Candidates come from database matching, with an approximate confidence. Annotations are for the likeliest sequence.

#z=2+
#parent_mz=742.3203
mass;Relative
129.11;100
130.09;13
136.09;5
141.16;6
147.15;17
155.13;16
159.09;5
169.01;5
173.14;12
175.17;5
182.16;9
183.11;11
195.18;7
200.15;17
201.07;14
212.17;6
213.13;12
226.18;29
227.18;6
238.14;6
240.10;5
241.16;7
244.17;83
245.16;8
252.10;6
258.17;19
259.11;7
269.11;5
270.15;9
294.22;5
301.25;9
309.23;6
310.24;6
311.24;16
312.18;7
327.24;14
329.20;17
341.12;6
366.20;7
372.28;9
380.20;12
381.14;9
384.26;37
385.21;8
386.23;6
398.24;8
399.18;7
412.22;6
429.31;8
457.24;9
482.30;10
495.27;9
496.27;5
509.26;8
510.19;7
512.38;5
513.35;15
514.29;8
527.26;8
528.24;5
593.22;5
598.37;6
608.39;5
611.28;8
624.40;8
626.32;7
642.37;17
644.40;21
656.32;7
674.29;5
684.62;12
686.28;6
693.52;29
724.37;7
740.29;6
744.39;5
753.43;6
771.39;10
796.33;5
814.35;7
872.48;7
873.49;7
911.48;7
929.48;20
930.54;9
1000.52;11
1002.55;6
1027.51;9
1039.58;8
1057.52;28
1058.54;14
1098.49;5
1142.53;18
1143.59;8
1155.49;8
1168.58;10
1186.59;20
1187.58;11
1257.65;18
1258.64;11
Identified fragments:
147.15  y1
244.17  y2
482.30  y4
611.28  y5
740.29  y6
1027.51  y9
1098.49  y10
1155.49  y11
200.15  b2
329.20  b3
457.24  b5
744.39  b8
873.49  b9
1002.55  b10
129.11  y1-H2O
226.18  y2-H2O
327.24  y3-H3PO4
384.26  y4-H3PO4
513.35  y5-H3PO4
593.22  y5-H2O
642.37  y6-H3PO4
771.39  y7-H3PO4
872.48  y8-H3PO4
929.48  y9-H3PO4
1000.52  y10-H3PO4
1057.52  y11-H3PO4
1186.59  y12-H3PO4
1257.65  y13-H3PO4
182.16  b2-H2O
183.11  b2-NH3
311.24  b3-H2O
598.37  b7-NH3
1142.53  b12-H3PO4
301.25  a3
429.31  a5
693.52  parent-H3PO4++
385.21  y4-H3PO4 isotope
930.54  y9-H3PO4 isotope
1058.54  y11-H3PO4 isotope
1143.59  b12-H3PO4 isotope
1187.58  y12-H3PO4 isotope
1258.64  y13-H3PO4 isotope
First choice: KAEGAGTEEEGT[Phospho]PK
Confidence: 99%
Elemental formula: C57H95N16O28P
Theoretical neutral mass: 1482.6239 Da
Mass error: +1.4 ppm
Matched intensity: 61%

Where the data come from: The sample was prepared from Mus musculus. Measurements were performed with Orbitrap Fusion Lumos as the instrument. Fragments were measured at unit resolution, so match them within 0.5 m/z.